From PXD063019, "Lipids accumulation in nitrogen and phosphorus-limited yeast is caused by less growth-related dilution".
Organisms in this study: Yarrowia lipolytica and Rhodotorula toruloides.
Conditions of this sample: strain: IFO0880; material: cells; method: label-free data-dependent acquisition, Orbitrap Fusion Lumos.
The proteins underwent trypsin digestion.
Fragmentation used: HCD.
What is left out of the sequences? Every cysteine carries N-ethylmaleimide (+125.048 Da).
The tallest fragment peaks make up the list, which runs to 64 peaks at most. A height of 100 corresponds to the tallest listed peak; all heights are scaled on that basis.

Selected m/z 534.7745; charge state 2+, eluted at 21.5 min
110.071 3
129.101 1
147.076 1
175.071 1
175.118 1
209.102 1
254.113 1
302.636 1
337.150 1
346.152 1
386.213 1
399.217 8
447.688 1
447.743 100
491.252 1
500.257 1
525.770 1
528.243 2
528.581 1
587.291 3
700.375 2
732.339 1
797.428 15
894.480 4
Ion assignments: 447.74 y8²⁺, 797.43 y7, 399.22 y7²⁺, 894.48 y8, 587.29 y5, 700.38 y6, 254.11 b3-H2O, 525.77 parent-H2O²⁺, 386.21 y3, 175.12 y1, 175.07 b2, 500.26 y4, 147.08 a2
Call: SSPPLSNPNR
Certainty: 99%
Calculated monoisotopic mass: 1067.5360 Da | Precursor error: -1.4 ppm | Backbone bonds with an ion: 7 of 9 | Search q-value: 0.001 | Neutral mass: 1067.534 Da | Order not shown by the fragments: P8-N9